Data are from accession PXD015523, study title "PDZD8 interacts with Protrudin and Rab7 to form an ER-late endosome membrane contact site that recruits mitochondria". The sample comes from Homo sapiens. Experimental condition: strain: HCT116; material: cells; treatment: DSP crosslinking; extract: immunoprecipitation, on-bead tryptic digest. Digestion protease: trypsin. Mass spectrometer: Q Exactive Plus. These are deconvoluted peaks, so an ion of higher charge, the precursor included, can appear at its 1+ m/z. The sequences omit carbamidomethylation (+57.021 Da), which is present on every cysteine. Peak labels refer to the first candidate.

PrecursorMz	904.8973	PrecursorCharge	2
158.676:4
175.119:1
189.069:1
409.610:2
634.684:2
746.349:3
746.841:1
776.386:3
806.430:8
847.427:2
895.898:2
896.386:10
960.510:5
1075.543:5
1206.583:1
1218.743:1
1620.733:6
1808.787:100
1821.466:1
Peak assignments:
- 175.119: y1 +R
- 776.386: y6
- 847.427: y7 +A
- 960.510: y8 +L
- 1075.543: y9 +D
- 1206.583: y10 +M
- 746.349: y13++ +NGN
- 1620.733: y14 +E
- 189.069: b2 +GM
- 895.898: prec-H2O++
- 896.386: prec-NH3++
- 1808.787: prec
Proposed sequence: GMENGNMDLASQEKER, confident
Modifications: none | Molecular formula: C70H117N23O29S2 | Error: -1.6 ppm | Intensity explained: 88% | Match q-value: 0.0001 | Stretches of unproven order: G1-M2, N4-N6, S11-E15